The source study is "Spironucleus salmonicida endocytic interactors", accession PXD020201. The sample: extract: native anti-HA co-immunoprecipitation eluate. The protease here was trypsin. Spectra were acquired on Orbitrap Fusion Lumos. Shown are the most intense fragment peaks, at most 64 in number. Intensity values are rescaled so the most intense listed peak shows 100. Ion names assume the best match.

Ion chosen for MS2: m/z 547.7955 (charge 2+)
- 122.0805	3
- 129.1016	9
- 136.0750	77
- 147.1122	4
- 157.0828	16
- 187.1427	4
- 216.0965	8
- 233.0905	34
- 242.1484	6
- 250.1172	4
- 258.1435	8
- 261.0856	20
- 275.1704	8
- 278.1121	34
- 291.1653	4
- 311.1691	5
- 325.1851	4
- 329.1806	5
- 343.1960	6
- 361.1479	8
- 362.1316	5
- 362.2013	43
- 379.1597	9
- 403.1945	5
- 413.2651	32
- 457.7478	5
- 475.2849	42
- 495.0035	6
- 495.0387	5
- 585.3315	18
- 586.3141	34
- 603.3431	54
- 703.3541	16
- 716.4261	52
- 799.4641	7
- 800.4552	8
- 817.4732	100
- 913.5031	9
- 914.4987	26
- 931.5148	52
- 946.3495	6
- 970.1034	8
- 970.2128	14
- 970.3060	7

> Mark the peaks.
ion	m/z
y1	147.1122
y2	275.1704
y3	362.2013
y4	475.2849
y5	603.3431
y6	716.4261
y7	817.4732
y8	931.5148
b2	278.1121
b3	379.1597
y1-H2O	129.1016
y2-NH3	258.1435
y5-H2O	585.3315
y5-NH3	586.3141
y7-H2O	799.4641
y8-H2O	913.5031
y8-NH3²⁺	457.7478
b2-NH3	261.0856
b3-H2O	361.1479
b3-NH3	362.1316
a2	250.1172
int. NT	216.0965
int. LQ	242.1484
int. NTL-H2O	311.1691
int. TLQ-H2O	325.1851
int. NTL	329.1806
int. TLQ	343.1960
imm. Y	136.0750

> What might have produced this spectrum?
YNTLQLSQK
Conf.: 0.99

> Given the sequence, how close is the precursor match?
Error in ppm: -0.3 (calculated m/z 547.7957).